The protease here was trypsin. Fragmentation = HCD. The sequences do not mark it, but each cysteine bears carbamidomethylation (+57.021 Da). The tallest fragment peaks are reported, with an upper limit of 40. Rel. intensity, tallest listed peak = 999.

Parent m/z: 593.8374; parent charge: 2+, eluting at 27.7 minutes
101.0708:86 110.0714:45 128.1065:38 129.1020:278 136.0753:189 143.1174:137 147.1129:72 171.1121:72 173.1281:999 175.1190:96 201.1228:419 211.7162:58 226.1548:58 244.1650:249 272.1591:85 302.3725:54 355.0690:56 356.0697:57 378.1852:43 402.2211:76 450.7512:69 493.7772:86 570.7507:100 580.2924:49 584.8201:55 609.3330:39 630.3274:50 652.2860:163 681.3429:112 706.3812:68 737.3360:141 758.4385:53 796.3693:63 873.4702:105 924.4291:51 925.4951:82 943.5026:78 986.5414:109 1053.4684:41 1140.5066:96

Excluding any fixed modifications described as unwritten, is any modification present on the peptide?
No.

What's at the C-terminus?
Lysine, i.e. K.

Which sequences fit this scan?
  SLIDKEKEPK 99%

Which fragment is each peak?
129.1020 is y1-H2O; 147.1129 is y1; 173.1281 is a2; 201.1228 is b2; 226.1548 is y2-H2O; 244.1650 is y2; 493.7772 is y8 2+; 584.8201 is precursor-H2O 2+; 758.4385 is y6; 873.4702 is y7; 925.4951 is b8-H2O; 943.5026 is b8; 986.5414 is y8

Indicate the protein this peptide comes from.
Versican core protein (Vcan, Q62059, Mus musculus), residues 618 to 627.

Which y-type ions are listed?
y1, y2, y6, y7 and y8.

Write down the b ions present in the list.
b2 and b8.

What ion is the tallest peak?
m/z 173.1281, ion a2, the first 2 residues (SL), charge 1+, minus CO.